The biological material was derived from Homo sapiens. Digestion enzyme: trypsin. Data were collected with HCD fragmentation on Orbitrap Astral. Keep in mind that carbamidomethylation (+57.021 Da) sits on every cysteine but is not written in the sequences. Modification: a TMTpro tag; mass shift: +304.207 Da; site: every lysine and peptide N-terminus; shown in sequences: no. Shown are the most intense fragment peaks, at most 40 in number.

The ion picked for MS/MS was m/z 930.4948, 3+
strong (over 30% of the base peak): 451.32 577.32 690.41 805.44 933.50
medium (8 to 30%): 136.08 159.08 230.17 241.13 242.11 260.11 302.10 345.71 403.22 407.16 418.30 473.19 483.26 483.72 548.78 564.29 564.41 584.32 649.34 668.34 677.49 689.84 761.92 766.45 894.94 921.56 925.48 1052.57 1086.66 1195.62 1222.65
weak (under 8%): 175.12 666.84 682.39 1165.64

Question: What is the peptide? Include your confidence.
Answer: SNAIDQYVTGTIGEDEDLIK
Probability correct: 99%

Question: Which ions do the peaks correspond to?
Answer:
y1	451.32
b6	933.50
b4	690.41
b3	577.32
b5	805.44
imm(Y)	136.08
y2	564.41
GED internal	302.10
y8	1222.65
y5	921.56
y3	677.49
DQY internal	407.16
TG internal	159.08
b8	1195.62
DEDL internal	473.19
y7	1165.64

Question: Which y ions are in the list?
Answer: y1, y2, y3, y5, y7 and y8.